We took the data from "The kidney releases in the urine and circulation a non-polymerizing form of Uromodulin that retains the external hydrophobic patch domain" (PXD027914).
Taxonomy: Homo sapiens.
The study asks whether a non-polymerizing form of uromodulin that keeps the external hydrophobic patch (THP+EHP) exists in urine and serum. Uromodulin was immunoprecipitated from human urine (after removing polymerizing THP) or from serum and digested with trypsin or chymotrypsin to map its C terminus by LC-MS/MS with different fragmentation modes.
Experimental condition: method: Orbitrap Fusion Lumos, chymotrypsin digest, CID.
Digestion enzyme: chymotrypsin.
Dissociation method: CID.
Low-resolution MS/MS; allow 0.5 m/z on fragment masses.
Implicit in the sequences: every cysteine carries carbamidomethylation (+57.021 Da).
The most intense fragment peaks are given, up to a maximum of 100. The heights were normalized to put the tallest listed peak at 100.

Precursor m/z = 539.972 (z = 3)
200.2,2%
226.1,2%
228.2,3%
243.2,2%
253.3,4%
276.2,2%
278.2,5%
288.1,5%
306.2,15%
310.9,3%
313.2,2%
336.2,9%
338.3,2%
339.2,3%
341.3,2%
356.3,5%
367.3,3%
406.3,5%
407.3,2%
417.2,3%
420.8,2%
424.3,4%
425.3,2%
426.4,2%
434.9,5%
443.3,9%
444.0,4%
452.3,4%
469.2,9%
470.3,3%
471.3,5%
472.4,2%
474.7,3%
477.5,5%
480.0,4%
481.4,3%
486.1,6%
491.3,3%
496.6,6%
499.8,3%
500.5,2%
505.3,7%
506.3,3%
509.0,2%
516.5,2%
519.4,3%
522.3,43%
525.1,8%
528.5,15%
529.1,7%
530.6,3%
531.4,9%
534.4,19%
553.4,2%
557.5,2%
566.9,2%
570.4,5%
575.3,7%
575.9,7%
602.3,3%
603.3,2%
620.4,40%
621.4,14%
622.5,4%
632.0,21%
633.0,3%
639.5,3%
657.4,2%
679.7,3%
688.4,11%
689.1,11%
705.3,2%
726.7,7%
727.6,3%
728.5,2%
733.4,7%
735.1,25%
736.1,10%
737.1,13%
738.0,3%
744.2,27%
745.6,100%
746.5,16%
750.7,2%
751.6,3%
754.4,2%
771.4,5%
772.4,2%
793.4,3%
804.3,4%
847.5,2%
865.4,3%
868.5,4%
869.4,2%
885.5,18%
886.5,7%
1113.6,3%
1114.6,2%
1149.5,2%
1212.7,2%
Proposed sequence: KNILTSNNIDVKKM (99%)
Modifications: none | Matched intensity: 51% | Bonds covered: 13 of 13 | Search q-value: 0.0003 | Precursor neutral mass: 1616.894 Da | Residues whose order the peaks leave open: none
Identified fragments:
| m/z | ion |
|---|---|
| 745.6 | y13++ |
| 620.4 | y5 |
| 735.1 | b13++ |
| 632.0 | y11++ |
| 534.4 | p-H2O+++ |
| 885.5 | b8 |
| 621.4 | y5 iso1 |
| 688.4 | y12++ |
| 469.2 | b4 |
| 443.3 | b8++ |
| 525.1 | y9++ |
| 886.5 | b8 iso1 |
| 505.3 | y4 |
| 733.4 | y6 |
| 278.2 | y2 |
| 356.3 | b3 |
| 406.3 | y3 |
| 570.4 | b5 |
| 771.4 | b7 |
| 424.3 | y7++ |
| 452.3 | b4-NH3 |
| 1113.6 | b10 |
| 602.3 | y5-H2O |
| 481.4 | y8++ |
| 339.2 | b3-NH3 |
| 470.3 | b4 iso1 |
| 506.3 | y4 iso1 |
| 657.4 | b6 |
| 847.5 | y7 |
| 1212.7 | b11 |
| 772.4 | b7 iso1 |
| 1114.6 | b10 iso1 |
| 407.3 | y3 iso1 |